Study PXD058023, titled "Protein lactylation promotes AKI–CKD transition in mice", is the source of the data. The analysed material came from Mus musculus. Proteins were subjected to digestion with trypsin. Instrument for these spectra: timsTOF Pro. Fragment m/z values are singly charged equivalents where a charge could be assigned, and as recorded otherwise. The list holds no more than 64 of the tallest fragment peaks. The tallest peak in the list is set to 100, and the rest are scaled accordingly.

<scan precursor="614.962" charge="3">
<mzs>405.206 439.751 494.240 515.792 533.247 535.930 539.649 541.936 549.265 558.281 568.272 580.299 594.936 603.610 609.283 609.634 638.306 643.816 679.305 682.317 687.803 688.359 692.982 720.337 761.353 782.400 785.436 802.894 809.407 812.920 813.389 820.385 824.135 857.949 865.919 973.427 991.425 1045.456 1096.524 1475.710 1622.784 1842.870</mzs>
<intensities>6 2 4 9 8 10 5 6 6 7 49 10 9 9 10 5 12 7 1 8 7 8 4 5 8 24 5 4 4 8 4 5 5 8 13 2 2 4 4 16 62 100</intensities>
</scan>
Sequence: GYFLEHNEAK(+86.04)YTER - low
Precursor neutral mass: 1841.864 Da
Marked peaks:
- y(3), 405.206
- y(4), 568.272
- prec-NH3+++, 609.283
- b(10)++, 638.306
- b(12)-H2O++, 761.353
- y(5), 782.400
- y(12)-H2O++, 802.894
- y(8), 1096.524
- y(11), 1475.710
- y(12), 1622.784
- prec, 1842.870